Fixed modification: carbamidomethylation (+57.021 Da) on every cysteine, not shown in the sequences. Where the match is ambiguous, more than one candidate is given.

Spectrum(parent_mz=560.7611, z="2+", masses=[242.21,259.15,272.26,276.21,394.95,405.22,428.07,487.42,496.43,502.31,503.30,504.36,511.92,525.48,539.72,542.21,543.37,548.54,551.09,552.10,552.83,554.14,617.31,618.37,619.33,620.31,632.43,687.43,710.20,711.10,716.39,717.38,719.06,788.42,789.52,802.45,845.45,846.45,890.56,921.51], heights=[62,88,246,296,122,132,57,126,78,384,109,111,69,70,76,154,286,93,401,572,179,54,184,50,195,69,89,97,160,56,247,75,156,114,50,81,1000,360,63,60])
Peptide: FQEVDPEEK
Estimated confidence: 0.99
Other candidates: nothing close
Modified residues: none
Monoisotopic mass: 1119.5084 Da
Bonds covered: 4 of 8
Order not fixed by the main ion series: E3-V4, P6-K9
Assigned peaks:
845.45 y7
552.10 precursor-H2O(2+)
502.31 y4
846.45 y7 M+1
276.21 y2 or b2
716.39 y6 or b6
619.33 b5
617.31 y5
405.22 y3 or b3
487.42 y8(2+)
504.36 b4
503.30 y4 M+1
259.15 b2-NH3 or y2-NH3
620.31 b5 M+1
618.37 y5 M+1

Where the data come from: Species of origin: Magallana gigas. Sample details: material: gill mitochondria; extract: phosphoprotein-enriched mitochondrial proteins. The digest was prepared with trypsin. The fragment scans are low resolution (about ±0.5 m/z).